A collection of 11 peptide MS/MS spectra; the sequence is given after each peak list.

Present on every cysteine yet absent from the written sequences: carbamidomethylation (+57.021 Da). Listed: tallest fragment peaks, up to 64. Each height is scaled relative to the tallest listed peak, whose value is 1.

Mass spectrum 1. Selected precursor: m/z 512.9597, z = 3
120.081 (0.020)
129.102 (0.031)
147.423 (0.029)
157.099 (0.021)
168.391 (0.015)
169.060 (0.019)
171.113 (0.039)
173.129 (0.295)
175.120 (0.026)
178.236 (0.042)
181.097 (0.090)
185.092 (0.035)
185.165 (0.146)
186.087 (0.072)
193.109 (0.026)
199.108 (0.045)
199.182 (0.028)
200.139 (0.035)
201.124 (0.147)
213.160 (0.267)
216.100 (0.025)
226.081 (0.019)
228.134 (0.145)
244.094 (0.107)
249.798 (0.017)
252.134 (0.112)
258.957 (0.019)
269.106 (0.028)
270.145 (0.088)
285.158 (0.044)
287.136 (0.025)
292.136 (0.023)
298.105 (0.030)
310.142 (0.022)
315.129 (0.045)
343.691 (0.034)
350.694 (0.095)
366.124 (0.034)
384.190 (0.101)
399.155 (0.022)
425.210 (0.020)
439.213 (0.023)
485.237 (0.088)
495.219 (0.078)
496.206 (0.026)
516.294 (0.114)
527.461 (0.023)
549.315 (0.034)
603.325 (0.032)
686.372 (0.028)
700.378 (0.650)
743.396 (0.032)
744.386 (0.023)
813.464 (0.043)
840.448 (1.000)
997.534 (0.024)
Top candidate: SLLNIGVPGHFVQR (prob. 0.90)
Error: +0.0 ppm
Stretches of unproven order: S1-L2, L3-V7, F11-Q13
Fragment assignments:
- F immonium, 120.08
- a2, 173.13
- y1, 175.12
- b2, 201.12
- internal-NIG, 285.16
- y5²⁺, 343.69
- y4, 549.32
- y5, 686.37
- y6, 743.40
- y7, 840.45

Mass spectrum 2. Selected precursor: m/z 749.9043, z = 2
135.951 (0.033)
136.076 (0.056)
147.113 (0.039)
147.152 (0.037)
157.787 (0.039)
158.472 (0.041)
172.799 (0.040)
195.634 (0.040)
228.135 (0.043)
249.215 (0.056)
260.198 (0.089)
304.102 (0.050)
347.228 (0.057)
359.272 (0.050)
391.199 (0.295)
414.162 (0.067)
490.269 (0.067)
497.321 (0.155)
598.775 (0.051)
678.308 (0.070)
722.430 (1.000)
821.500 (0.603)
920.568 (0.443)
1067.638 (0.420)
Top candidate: TSDGAFVVPQPPRK (prob. 0.90)
Error: +0.0 ppm
Stretches of unproven order: T1-A5, P9-Q10, P11-R13
Fragment assignments:
- y1, 147.11
- b5-H2O, 414.16
- y4, 497.32
- b7, 678.31
- y6, 722.43
- y7, 821.50
- y8, 920.57
- y9, 1067.64

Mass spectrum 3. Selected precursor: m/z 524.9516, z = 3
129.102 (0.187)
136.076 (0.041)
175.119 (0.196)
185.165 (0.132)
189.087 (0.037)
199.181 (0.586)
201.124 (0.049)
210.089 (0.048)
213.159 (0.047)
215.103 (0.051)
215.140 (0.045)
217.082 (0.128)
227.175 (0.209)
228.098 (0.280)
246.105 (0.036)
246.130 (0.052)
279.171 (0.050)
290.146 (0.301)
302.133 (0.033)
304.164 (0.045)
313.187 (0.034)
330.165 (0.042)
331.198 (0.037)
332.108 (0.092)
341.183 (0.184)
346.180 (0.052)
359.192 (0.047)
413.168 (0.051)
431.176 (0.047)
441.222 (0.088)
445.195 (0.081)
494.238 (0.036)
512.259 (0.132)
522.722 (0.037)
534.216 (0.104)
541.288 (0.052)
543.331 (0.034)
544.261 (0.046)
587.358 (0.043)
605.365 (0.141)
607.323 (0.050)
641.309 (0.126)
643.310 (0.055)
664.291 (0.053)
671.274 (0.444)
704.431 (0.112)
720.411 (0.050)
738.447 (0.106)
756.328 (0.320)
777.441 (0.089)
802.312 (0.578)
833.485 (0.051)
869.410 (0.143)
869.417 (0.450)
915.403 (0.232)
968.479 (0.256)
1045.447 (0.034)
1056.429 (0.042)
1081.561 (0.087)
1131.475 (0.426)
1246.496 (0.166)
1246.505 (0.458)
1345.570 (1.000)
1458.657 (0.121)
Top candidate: KYSIIVLDEAHER (prob. 0.99)
Error: +1.4 ppm
Stretches of unproven order: K1-I4
Fragment assignments:
- Y immonium, 136.08
- y1, 175.12
- y2, 304.16
- y3, 441.22
- y4, 512.26
- y9²⁺, 541.29
- b5-H2O, 587.36
- b5, 605.37
- y5, 641.31
- b6, 704.43
- y6, 756.33
- y7, 869.41
- y8, 968.48
- y9, 1081.56

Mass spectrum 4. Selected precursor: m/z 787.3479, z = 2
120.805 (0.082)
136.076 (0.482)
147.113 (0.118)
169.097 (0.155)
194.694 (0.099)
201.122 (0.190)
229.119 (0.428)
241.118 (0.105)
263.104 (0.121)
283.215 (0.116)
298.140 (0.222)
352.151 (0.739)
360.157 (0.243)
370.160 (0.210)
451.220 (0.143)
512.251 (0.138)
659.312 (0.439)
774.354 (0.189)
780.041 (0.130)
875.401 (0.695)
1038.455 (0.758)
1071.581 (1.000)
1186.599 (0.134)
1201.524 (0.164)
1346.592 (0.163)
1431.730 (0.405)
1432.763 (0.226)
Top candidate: LDSGYYTDFSMFK (prob. 0.99)
Error: +0.4 ppm
Stretches of unproven order: L1-D2, S3-G4, S10-F12
Fragment assignments:
- Y immonium, 136.08
- y1, 147.11
- a2, 201.12
- b2, 229.12
- internal-DF, 263.10
- b3-H2O, 298.14
- y4, 512.25
- y5, 659.31
- y6, 774.35
- y7, 875.40
- y8, 1038.46
- y9, 1201.52

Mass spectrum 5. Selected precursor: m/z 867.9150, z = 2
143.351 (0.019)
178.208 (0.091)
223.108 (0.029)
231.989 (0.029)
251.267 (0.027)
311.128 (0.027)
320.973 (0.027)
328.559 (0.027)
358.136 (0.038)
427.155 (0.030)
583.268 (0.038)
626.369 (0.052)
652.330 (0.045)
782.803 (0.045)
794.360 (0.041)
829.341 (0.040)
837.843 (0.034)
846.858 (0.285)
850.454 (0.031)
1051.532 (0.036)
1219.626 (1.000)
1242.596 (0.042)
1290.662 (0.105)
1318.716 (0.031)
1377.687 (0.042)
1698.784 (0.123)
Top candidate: GGGDASAPASQLAWQYR (prob. 0.90)
Error: +1.9 ppm
Stretches of unproven order: G1-A5, P8-A9, S10-R17
Fragment assignments:
- b5, 358.14
- b6-H2O, 427.16
- y8, 1051.53
- y10, 1219.63
- y11, 1290.66
- y12, 1377.69

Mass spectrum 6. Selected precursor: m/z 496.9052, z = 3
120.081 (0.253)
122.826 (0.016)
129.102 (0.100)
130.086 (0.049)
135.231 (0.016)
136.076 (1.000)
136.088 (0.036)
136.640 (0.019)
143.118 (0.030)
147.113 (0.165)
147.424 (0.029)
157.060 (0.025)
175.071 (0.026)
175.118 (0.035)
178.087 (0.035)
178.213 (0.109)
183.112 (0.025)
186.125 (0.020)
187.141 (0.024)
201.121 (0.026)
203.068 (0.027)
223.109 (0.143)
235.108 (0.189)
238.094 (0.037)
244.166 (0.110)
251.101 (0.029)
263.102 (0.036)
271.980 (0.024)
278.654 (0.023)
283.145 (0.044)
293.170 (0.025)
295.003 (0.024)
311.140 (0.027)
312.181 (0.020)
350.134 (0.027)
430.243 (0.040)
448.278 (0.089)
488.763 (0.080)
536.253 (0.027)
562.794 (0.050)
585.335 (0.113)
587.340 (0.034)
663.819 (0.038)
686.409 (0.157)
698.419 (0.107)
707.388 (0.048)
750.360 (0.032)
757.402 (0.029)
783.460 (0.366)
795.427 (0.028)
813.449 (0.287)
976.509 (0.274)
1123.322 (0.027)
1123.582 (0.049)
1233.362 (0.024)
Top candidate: YSDFYDLHTSIK (prob. 0.99)
Error: +0.3 ppm
Stretches of unproven order: Y1-S2, T9-I11
Fragment assignments:
- F immonium, 120.08
- y1-H2O, 129.10
- y1-NH3, 130.09
- Y immonium, 136.08
- y1, 147.11
- internal-SD-CO, 175.07
- internal-SI-H2O, 183.11
- internal-SI, 201.12
- internal-SD, 203.07
- a2, 223.11
- internal-DF-CO, 235.11
- b2, 251.10
- internal-DF, 263.10
- internal-FY-CO, 283.15
- y5²⁺, 293.17
- internal-FY, 311.14
- internal-SDF, 350.13
- y4, 448.28
- y8²⁺, 488.76
- y5, 585.34
- y6, 698.42
- y7-H2O, 795.43
- y7, 813.45
- y8, 976.51
- y9, 1123.58

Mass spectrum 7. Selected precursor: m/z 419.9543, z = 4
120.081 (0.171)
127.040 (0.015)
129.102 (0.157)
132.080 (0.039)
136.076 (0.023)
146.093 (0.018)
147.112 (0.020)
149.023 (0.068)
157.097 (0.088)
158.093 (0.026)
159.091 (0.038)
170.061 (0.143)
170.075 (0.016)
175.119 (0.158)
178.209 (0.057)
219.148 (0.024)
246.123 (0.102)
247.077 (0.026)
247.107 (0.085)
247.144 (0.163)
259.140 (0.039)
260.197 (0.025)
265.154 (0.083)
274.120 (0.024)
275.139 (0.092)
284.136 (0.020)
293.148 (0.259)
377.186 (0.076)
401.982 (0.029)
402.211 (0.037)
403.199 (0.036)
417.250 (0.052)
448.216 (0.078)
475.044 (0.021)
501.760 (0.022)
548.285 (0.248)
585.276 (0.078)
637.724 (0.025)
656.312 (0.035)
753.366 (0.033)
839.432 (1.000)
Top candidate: WLHVDMAAPAHSGER (prob. 0.90)
Error: -0.5 ppm
Stretches of unproven order: W1-A8, S12-E14
Fragment assignments:
- y1-NH3, 158.09
- W immonium, 159.09
- y1, 175.12
- y5-H2O²⁺, 284.14
- y7²⁺, 377.19
- y4, 448.22
- y5, 585.28
- y6, 656.31
- y7, 753.37

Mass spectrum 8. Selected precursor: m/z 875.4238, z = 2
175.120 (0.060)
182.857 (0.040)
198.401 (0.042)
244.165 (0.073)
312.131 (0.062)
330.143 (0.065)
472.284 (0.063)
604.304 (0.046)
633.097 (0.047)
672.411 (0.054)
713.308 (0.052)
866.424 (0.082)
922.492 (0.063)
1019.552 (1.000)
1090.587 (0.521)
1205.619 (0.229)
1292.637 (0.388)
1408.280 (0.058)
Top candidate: QSNQSDAPSYTVTPVR (prob. 0.99)
Error: +0.1 ppm
Stretches of unproven order: Q1-N3, S9-Y10, T11-V12, T13-V15
Fragment assignments:
- y1, 175.12
- b3-H2O, 312.13
- b3, 330.14
- y4, 472.28
- y6, 672.41
- prec-H2O²⁺, 866.42
- y8, 922.49
- y9, 1019.55
- y10, 1090.59
- y11, 1205.62
- y12, 1292.64

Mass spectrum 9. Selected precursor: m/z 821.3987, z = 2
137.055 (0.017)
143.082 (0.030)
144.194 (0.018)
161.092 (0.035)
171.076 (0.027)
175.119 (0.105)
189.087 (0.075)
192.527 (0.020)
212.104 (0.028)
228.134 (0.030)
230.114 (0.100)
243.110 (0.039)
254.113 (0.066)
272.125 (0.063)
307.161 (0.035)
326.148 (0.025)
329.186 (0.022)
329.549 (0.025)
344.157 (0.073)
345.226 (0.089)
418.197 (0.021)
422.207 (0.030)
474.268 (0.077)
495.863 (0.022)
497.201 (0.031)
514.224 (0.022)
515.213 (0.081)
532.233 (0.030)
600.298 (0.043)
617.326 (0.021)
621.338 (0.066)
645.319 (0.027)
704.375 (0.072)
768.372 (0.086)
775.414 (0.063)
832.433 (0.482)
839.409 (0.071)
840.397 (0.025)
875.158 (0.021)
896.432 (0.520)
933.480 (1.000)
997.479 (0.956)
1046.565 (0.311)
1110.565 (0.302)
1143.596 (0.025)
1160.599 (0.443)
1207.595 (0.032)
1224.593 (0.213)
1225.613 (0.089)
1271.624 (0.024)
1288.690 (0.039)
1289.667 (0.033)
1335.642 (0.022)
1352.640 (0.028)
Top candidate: TSTQNLTGAM(+15.99)FEAVR (prob. 0.99)
Error: +0.0 ppm
Stretches of unproven order: T1-S2, T3-Q4, A13-V14
Fragment assignments:
- a2, 161.09
- b2-H2O, 171.08
- y1, 175.12
- b2, 189.09
- internal-TQ-H2O, 212.10
- internal-NL, 228.13
- internal-TQ, 230.11
- internal-QN, 243.11
- b3-H2O, 272.13
- internal-TQN-H2O, 326.15
- internal-TQN, 344.16
- y3, 345.23
- b4, 418.20
- y4, 474.27
- b5-H2O, 514.22
- b5-NH3, 515.21
- b5, 532.23
- a6, 617.33
- y5, 621.34
- b6, 645.32
- y6-CH4SO, 704.38
- y6, 768.37
- y7-CH4SO, 775.41
- y8-CH4SO, 832.43
- y7, 839.41
- y8, 896.43
- y9-CH4SO, 933.48
- y9, 997.48
- y10-CH4SO, 1046.57
- y10, 1110.57
- y11-NH3, 1207.60
- y11, 1224.59
- y12-NH3, 1335.64

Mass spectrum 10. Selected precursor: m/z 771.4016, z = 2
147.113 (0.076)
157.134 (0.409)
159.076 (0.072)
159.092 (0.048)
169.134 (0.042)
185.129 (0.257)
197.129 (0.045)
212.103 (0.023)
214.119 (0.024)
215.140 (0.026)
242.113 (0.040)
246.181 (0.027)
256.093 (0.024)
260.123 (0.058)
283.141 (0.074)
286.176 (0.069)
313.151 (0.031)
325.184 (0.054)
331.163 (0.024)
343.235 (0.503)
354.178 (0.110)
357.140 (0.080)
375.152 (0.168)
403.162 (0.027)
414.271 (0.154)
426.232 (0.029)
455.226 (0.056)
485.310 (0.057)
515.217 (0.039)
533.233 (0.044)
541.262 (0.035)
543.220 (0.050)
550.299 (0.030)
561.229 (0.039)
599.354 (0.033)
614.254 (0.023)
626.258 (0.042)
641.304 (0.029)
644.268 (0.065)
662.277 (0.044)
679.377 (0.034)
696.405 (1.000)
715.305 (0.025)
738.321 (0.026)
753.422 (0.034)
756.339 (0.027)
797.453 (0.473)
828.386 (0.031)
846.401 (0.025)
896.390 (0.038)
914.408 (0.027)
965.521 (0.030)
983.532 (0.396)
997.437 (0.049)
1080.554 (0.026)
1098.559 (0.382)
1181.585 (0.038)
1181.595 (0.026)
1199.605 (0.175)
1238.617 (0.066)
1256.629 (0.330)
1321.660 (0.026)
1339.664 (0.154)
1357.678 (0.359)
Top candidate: AITGTDWTPNAAPVK (prob. 0.99)
Error: +0.1 ppm
Stretches of unproven order: A1-I2
Fragment assignments:
- y1, 147.11
- a2, 157.13
- internal-TG, 159.08
- W immonium, 159.09
- internal-PV-CO, 169.13
- b2, 185.13
- internal-PV, 197.13
- internal-PN, 212.10
- internal-IT, 215.14
- internal-TGT-H2O, 242.11
- y2, 246.18
- internal-TGT, 260.12
- internal-PNA, 283.14
- b3, 286.18
- internal-TPN, 313.15
- b4-H2O, 325.18
- y3, 343.24
- internal-PNAA, 354.18
- internal-TGTD, 375.15
- internal-TDW, 403.16
- y4, 414.27
- b5-H2O, 426.23
- y5, 485.31
- b6-H2O, 541.26
- internal-PNAAPV, 550.30
- y6, 599.35
- y7-NH3, 679.38
- y7, 696.41
- y8, 797.45
- b8-H2O, 828.39
- b8, 846.40
- y9-H2O, 965.52
- y9, 983.53
- y10-H2O, 1080.55
- y10, 1098.56
- y11-H2O, 1181.60
- y11, 1199.61
- y12-H2O, 1238.62
- y12, 1256.63
- y13-H2O, 1339.66
- y13, 1357.68

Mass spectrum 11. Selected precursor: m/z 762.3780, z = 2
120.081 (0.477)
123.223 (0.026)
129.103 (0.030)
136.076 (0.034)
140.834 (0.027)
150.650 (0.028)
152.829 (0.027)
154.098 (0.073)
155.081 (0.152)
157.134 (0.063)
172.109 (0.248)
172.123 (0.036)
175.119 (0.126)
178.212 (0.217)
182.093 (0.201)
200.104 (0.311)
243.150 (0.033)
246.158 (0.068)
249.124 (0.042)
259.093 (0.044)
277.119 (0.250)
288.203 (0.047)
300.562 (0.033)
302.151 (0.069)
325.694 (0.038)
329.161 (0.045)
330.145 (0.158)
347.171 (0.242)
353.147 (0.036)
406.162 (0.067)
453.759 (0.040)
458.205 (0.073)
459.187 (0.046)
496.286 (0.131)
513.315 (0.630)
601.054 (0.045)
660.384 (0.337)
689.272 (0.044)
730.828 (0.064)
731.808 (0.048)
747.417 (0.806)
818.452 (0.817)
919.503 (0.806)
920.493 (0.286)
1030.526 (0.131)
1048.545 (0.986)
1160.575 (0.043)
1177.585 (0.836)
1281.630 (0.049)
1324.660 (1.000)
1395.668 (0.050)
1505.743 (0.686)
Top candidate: QAFEETASFPGIAR (prob. 0.99)
Error: -0.1 ppm
Stretches of unproven order: Q1-A2, P10-I12
Fragment assignments:
- F immonium, 120.08
- internal-PG, 155.08
- a2, 172.11
- y1, 175.12
- b2-H2O, 182.09
- b2, 200.10
- y2, 246.16
- internal-FE-CO, 249.12
- internal-EE, 259.09
- internal-FE, 277.12
- internal-FPG, 302.15
- b3-H2O, 329.16
- b3-NH3, 330.15
- b3, 347.17
- internal-FEE, 406.16
- b4-H2O, 458.21
- b4-NH3, 459.19
- y5-NH3, 496.29
- y5, 513.32
- y6, 660.38
- b6-NH3, 689.27
- y7, 747.42
- y8, 818.45
- y9, 919.50
- y10-H2O, 1030.53
- y10, 1048.55
- y11-NH3, 1160.58
- y11, 1177.59
- y12, 1324.66

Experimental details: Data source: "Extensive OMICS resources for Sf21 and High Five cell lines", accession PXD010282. Species listed for the study: Spodoptera frugiperda and Trichoplusia ni. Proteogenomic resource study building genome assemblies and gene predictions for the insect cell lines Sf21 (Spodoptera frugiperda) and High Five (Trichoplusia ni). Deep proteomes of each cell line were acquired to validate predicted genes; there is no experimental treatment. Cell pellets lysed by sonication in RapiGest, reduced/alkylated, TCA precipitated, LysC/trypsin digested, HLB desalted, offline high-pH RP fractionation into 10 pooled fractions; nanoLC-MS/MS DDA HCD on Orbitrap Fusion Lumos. The protease used was trypsin. Note that fragments of known charge are reported as if singly charged.